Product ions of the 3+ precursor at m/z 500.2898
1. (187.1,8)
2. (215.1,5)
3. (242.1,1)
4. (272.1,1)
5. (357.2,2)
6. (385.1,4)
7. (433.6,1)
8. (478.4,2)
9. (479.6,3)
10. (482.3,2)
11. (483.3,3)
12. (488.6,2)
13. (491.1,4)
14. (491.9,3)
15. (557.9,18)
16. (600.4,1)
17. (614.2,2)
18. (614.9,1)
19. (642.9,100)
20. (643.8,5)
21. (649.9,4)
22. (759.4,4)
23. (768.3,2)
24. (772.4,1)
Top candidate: TIGILTK(+4)PDLM(ox)DR(+6) - 85%
Modified residues: a SILAC label on K7, oxidation on M11 and a heavy SILAC label on R13 | Elemental formula: C58[13C]6H109[2H]4N17O21S | Theoretical neutral mass: 1497.8470 Da | Error: +0.4 ppm | Explained intensity: 74% | Cleavages seen: 3 of 12 | Protein's organism: Homo sapiens
Fragment annotation:
m/z 187.1: a2
m/z 215.1: b2
m/z 557.9: y9^2
m/z 642.9: y11^2
m/z 768.3: y6

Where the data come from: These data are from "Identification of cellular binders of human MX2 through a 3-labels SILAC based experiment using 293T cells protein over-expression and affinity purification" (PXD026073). Taxon: Homo sapiens. Experimental condition: strain: 293T; material: cell lysate; extract: streptavidin affinity purification. The proteins underwent trypsin digestion. Acquisition instrument: LTQ Orbitrap Velos. The fragment scans are low resolution (about ±0.5 m/z).